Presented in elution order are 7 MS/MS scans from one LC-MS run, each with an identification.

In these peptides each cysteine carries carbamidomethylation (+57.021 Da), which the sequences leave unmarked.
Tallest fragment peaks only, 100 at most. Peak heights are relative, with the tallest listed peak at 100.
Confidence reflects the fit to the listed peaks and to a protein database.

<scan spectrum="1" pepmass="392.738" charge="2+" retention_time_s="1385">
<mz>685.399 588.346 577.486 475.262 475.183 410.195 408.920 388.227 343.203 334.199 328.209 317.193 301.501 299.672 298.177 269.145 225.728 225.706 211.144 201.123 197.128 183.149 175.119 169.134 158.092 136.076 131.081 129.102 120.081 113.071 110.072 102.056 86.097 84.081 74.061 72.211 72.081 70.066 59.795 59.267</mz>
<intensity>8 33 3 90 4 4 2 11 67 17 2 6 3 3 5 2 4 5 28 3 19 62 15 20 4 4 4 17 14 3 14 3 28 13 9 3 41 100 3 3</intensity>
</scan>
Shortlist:
#1 VPLSAAAR (prob. 99%)
Peak assignments:
* 70.066 = immonium P
* 72.081 = immonium V
* 86.097 = immonium L/I
* 158.092 = y1-NH3
* 169.134 = a2
* 175.119 = y1
* 183.149 = internal PL-CO
* 197.128 = b2
* 201.123 = internal LS
* 211.144 = internal PL
* 298.177 = internal PLS
* 317.193 = y3
* 334.199 = y7-H2O++
* 343.203 = y7++
* 388.227 = y4
* 475.262 = y5
* 588.346 = y6
* 685.399 = y7

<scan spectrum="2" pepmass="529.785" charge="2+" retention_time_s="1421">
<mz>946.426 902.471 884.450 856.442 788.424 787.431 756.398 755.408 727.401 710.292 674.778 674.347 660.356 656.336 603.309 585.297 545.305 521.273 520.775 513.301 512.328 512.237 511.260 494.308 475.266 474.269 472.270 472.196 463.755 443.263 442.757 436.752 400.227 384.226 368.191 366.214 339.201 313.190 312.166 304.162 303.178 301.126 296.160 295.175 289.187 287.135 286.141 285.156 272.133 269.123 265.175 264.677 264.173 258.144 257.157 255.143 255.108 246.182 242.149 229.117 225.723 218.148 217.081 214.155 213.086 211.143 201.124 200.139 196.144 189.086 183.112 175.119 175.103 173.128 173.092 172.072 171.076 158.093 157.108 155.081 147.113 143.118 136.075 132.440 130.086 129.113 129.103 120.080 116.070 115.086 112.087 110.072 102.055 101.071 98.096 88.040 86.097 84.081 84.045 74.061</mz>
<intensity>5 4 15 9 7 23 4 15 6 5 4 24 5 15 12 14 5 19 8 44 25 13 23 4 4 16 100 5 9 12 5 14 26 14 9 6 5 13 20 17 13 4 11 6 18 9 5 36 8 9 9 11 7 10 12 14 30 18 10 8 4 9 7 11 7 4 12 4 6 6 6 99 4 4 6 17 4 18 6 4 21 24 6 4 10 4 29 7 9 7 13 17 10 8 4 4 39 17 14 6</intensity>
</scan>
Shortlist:
#1 DRLAEAVER (prob. 99%)
Peak assignments:
* 84.045 = immonium E-H2O
* 86.097 = immonium L/I
* 88.040 = a1
* 102.055 = immonium E
* 112.087 = immonium R-NH3
* 129.113 = immonium R
* 157.108 = y1-H2O
* 158.093 = y1-NH3
* 175.119 = y1
* 255.108 = b2-NH3
* 272.133 = b2
* 287.135 = y2-NH3
* 304.162 = y2
* 368.191 = b3-NH3
* 463.755 = y8-NH3++
* 472.270 = y8++
* 474.269 = y4
* 520.775 = parent-H2O++
* 521.273 = parent-NH3++
* 585.297 = b5
* 603.309 = y5
* 656.336 = b6
* 674.347 = y6
* 755.408 = b7
* 787.431 = y7
* 884.450 = b8

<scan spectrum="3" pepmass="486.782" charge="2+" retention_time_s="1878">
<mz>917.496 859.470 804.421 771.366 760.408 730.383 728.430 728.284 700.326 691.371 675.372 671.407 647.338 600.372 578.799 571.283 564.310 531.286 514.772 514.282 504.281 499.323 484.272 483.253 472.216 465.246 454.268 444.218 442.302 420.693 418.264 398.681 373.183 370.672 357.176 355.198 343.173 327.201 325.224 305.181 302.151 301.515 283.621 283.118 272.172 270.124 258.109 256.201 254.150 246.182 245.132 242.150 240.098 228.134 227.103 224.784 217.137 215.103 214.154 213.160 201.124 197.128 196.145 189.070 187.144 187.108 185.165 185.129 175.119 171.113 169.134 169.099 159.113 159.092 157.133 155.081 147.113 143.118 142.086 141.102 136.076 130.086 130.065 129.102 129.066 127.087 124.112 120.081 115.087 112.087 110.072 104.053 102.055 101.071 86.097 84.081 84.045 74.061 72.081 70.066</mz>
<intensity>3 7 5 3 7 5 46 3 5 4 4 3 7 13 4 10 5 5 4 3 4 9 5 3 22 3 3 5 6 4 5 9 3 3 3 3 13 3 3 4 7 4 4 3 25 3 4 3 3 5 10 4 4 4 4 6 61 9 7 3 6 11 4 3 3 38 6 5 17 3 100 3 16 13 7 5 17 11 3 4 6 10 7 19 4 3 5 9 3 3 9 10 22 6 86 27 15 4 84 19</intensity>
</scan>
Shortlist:
#1 LMGATGPVVK (prob. 99%)
Peak assignments:
* 70.066 = immonium P
* 72.081 = immonium V
* 74.061 = immonium T
* 84.081 = immonium K-NH3
* 86.097 = immonium L/I
* 104.053 = immonium M
* 129.102 = y1-H2O
* 130.086 = y1-NH3
* 147.113 = y1
* 217.137 = a2
* 245.132 = b2
* 246.182 = y2
* 254.150 = internal GPV
* 302.151 = b3
* 327.201 = y7-H2O++
* 355.198 = internal TGPV
* 442.302 = y4
* 499.323 = y5
* 600.372 = y6
* 671.407 = y7
* 728.430 = y8
* 859.470 = y9

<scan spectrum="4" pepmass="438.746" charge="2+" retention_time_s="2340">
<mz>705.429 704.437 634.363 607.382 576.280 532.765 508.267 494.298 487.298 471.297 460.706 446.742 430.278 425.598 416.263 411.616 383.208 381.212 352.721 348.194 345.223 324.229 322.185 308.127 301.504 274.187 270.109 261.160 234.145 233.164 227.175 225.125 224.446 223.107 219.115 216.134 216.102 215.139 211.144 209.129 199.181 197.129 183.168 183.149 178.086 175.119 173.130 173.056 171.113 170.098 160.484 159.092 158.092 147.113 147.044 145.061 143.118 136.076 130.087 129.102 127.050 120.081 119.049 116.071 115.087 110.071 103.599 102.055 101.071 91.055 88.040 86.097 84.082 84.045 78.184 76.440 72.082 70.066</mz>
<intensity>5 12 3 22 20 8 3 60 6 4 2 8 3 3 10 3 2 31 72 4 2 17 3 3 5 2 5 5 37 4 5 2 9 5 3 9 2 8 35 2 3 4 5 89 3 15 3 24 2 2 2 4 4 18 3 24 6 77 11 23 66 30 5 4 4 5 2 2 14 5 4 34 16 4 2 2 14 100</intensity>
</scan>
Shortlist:
#1 GDPILFSK (prob. 99%)
Peak assignments:
* 70.066 = immonium P
* 84.082 = immonium K-NH3
* 86.097 = immonium L/I
* 88.040 = immonium D
* 120.081 = immonium F
* 129.102 = y1-H2O
* 130.087 = y1-NH3
* 145.061 = a2
* 147.113 = y1
* 173.056 = b2
* 183.149 = internal PI-CO
* 199.181 = internal IL-CO
* 211.144 = internal PI
* 216.134 = y2-H2O
* 227.175 = internal IL
* 233.164 = internal LF-CO
* 234.145 = y2
* 261.160 = internal LF
* 270.109 = b3
* 324.229 = internal PIL
* 348.194 = internal LFS
* 352.721 = y6++
* 381.212 = y3
* 471.297 = internal PILF
* 494.298 = y4
* 607.382 = y5
* 704.437 = y6

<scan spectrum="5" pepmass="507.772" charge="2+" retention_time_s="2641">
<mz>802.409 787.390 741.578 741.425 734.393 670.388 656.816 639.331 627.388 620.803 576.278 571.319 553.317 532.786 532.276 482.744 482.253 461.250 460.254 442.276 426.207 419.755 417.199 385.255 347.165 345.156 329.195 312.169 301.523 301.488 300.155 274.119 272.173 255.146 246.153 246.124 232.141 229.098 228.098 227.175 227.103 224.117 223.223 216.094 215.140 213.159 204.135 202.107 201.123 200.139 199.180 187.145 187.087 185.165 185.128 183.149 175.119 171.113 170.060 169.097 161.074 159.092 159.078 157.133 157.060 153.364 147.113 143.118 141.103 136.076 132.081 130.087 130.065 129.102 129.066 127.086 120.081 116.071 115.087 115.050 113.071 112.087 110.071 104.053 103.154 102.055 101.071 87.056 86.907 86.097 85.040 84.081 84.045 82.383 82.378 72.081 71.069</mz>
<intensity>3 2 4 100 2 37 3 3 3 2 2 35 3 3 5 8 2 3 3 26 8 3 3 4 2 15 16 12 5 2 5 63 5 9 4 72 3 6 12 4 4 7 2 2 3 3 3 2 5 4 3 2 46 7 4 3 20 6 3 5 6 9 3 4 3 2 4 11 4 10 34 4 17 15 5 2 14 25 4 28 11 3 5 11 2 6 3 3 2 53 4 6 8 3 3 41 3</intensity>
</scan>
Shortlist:
#1 SWAVELGPR (prob. 99%)
Peak assignments:
* 72.081 = immonium V
* 84.045 = immonium E-H2O
* 86.097 = immonium L/I
* 102.055 = immonium E
* 112.087 = immonium R-NH3
* 143.118 = internal AV-CO
* 159.092 = immonium W
* 171.113 = internal AV
* 175.119 = y1
* 246.124 = a2
* 255.146 = y2-NH3
* 272.173 = y2
* 274.119 = b2
* 300.155 = internal AVE
* 312.169 = y3-NH3
* 329.195 = y3
* 345.156 = b3
* 442.276 = y4
* 571.319 = y5
* 670.388 = y6
* 741.425 = y7

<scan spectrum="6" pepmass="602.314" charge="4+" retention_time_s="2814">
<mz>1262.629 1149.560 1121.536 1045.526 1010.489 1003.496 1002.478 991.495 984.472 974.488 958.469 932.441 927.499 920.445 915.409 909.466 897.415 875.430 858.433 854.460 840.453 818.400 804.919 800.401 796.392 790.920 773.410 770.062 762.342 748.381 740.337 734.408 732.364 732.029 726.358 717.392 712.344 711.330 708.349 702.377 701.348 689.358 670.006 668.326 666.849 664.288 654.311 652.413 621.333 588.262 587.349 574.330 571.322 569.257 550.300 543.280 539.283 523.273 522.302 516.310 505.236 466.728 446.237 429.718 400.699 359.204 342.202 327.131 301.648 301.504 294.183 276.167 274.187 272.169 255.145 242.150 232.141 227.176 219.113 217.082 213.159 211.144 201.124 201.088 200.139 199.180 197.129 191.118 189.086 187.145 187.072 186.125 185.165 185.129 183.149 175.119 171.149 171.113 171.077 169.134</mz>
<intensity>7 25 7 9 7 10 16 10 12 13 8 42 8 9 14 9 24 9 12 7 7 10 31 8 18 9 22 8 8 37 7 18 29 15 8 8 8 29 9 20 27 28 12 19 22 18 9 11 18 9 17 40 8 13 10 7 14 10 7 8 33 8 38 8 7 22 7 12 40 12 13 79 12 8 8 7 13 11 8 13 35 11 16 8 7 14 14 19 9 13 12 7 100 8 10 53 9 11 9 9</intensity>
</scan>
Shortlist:
#1 VLADTLDRATGTFLNEDKSPSR (prob. 98%)
Peak assignments:
* 175.119 = y1
* 185.165 = a2
* 213.159 = b2
* 359.204 = y3
* 400.699 = y7-H2O++
* 446.237 = y4
* 466.728 = y8++
* 523.273 = y9++
* 574.330 = y5
* 670.006 = y18+++
* 689.358 = y6
* 708.349 = y19+++
* 726.358 = y13++
* 732.029 = y20+++
* 732.364 = y20+++ 13C
* 818.400 = y7
* 915.409 = y8-NH3
* 932.441 = y8
* 1045.526 = y9

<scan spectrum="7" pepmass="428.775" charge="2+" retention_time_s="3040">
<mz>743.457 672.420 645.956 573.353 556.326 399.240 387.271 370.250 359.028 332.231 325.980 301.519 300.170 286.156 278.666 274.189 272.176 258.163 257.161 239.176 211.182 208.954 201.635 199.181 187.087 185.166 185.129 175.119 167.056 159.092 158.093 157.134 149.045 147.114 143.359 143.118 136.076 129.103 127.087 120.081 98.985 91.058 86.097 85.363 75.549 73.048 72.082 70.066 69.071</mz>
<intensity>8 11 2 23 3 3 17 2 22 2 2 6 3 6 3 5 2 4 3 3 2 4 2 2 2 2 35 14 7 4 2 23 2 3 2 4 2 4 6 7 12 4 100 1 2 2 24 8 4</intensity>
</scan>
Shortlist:
#1 IAVWLVR (prob. 99%)
Peak assignments:
* 72.082 = immonium V
* 86.097 = immonium L/I
* 157.134 = a2
* 158.093 = y1-NH3
* 159.092 = immonium W
* 175.119 = y1
* 185.129 = b2
* 257.161 = y2-NH3
* 258.163 = internal VW-CO
* 272.176 = internal WL-CO
* 274.189 = y2
* 278.666 = y4-NH3++
* 286.156 = internal VW
* 300.170 = internal WL
* 370.250 = y3-NH3
* 387.271 = y3
* 399.240 = internal VWL
* 556.326 = y4-NH3
* 573.353 = y4
* 672.420 = y5
* 743.457 = y6

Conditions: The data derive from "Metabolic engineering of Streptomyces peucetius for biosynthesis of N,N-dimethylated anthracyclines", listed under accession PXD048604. Organism of origin: Streptomyces peucetius subsp. caesius. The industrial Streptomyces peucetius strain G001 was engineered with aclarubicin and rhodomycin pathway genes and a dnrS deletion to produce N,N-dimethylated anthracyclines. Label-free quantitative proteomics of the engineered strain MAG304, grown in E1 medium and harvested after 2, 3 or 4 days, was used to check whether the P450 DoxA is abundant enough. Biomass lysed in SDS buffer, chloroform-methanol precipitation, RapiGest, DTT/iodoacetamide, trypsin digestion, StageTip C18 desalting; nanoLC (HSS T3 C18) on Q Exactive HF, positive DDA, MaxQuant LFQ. Enzyme used for proteolysis: trypsin. Mass spectrometer Q Exactive HF, fragmentation HCD.